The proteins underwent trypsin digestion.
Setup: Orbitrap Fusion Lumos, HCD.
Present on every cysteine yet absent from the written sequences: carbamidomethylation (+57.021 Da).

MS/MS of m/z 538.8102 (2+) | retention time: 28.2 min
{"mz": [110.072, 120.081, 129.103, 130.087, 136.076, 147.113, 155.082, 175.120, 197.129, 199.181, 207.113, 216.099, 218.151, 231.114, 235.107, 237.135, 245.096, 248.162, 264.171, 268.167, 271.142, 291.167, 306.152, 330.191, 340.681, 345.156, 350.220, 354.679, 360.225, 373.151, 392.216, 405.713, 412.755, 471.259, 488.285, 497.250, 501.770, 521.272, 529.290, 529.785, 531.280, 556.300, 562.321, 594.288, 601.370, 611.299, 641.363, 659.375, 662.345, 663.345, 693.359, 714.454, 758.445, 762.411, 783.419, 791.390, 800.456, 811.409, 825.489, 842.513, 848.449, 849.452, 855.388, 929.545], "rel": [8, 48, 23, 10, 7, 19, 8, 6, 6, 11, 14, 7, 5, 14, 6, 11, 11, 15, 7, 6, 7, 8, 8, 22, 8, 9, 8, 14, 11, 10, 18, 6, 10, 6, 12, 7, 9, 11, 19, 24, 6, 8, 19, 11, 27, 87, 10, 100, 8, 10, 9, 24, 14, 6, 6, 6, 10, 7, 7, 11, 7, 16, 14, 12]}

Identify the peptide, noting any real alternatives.
FSQLLQAAAK, high

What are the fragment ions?
120.081 (F immonium) | 129.103 (y_1-H2O) | 130.087 (y_1-NH3) | 147.113 (y_1) | 207.113 (a_2) | 218.151 (y_2) | 235.107 (b_2) | 271.142 (internal QAA) | 345.156 (b_3-H2O) | 360.225 (y_4) | 471.259 (y_5-NH3) | 488.285 (y_5) | 601.370 (y_6) | 714.454 (y_7) | 825.489 (y_8-NH3) | 842.513 (y_8) | 929.545 (y_9)
Likely co-fragmented peptide: VHLM(ox)NPM(ox)VPGLTGSK/3 at m/z 538.27, with 237.135 (b_2) | 291.167 (y_3) | 350.220 (b_3) | 392.216 (y_4) | 562.321 (y_6) | 611.299 (b_5) | 659.375 (y_7) | 758.445 (y_8) | 855.388 (b_7)